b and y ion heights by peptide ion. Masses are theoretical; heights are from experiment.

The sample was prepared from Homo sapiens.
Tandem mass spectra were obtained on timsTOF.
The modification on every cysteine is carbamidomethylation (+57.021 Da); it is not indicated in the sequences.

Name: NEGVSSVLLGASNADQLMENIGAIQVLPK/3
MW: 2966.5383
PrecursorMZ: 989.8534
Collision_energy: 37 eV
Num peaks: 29
244.093 37 b2
244.166 43 y2
357.250 39 y3
400.183 51 b4
456.318 51 y4
487.215 32 b5
574.247 24 b6
584.377 52 y5
673.315 62 b7
697.461 19 y6
713.410 38 y13++
768.498 25 y7
777.440 54 y14++
786.399 31 b8
825.519 100 y8
899.483 53 b9
927.493 22 y17++
938.603 27 y9
956.505 33 b10
971.009 75 y18++
1027.542 43 b11
1035.038 57 y20++
1052.646 40 y10
1091.580 70 y21++
1114.574 46 b12
1181.689 31 y11
1284.689 60 y25++
1312.729 17 y12
1542.739 18 b16

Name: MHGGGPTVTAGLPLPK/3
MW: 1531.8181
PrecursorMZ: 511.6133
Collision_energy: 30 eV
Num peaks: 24
244.166 17 y2
269.107 47 b2
269.116 31 b6++
319.639 24 b7++
326.128 7 b3
357.250 8 y3
383.150 13 b4
398.750 24 y8++
419.697 17 b9++
440.171 35 b5
454.302 74 y4
483.727 9 b11++
547.334 22 y11++
567.386 11 y5
588.795 15 b13++
624.408 89 y6
638.271 74 b7
695.445 64 y7
737.340 50 b8
796.493 100 y8
838.388 20 b9
895.561 20 y9
966.446 13 b11
996.609 14 y10

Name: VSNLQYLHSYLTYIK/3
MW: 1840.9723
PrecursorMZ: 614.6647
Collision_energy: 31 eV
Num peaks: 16
301.151 39 b3
423.260 59 y3
512.777 88 y8++
524.308 76 y4
637.392 60 y5
650.850 72 y10++
705.357 39 b6
714.880 100 y11++
771.422 64 y12++
828.443 42 y13++
871.959 97 y14++
887.487 58 y7
1024.546 27 y8
1137.630 53 y9
1300.694 41 y10
1582.790 73 b13

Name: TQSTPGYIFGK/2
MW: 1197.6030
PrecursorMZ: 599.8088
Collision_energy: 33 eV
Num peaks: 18
204.134 2 y2
230.114 14 b2
317.146 13 b3
351.203 20 y3
418.193 4 b4
464.287 20 y4
515.246 1 b5
572.267 2 b6
627.350 4 y5
684.372 9 y6
735.331 3 b7
781.424 100 y7
848.415 2 b8
882.472 20 y8
969.504 73 y9
995.483 3 b9
1052.505 1 b10
1097.563 1 y10

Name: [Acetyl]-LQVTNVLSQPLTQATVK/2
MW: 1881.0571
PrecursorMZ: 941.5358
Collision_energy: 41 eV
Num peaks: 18
284.160 29 b2
383.229 30 b3
418.266 21 y4
484.277 24 b4
598.320 25 b5
647.372 28 y6
697.388 100 b6
760.456 18 y7
810.472 29 b7
857.509 15 y8
897.504 19 b8
985.568 26 y9
1025.563 22 b9
1072.600 30 y10
1185.684 11 y11
1398.795 13 y13
1499.843 9 y14
1598.911 13 y15

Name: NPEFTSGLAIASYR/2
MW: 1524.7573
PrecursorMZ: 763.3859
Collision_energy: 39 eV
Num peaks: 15
341.146 81 b3
425.214 53 y3
488.214 92 b4
496.251 78 y4
589.262 94 b5
609.336 56 y5
680.373 69 y6
733.315 55 b7
793.457 53 y7
850.478 59 y8
917.436 25 b9
937.510 94 y9
1038.558 100 y10
1185.626 38 y11
1314.669 28 y12

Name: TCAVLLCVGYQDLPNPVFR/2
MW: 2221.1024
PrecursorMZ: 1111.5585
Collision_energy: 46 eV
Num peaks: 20
322.187 85 y2
333.123 42 b3
432.191 91 b4
518.309 52 y4
545.275 41 b5
632.352 61 y5
658.359 41 b6
729.404 77 y6
818.390 30 b7
842.488 100 y7
917.458 51 b8
957.515 54 y8
974.480 42 b9
1085.574 47 y9
1248.637 28 y10
1265.602 35 b11
1305.659 23 y11
1380.629 95 b12
1564.758 30 y13
1677.842 23 y14

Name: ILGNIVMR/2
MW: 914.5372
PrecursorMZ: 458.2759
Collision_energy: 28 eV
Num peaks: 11
227.175 16 b2
284.197 13 b3
306.159 29 y2
398.240 18 b4
405.228 40 y3
511.324 14 b5
518.312 16 y4
632.355 30 y5
689.376 88 y6
741.433 13 b7
802.460 100 y7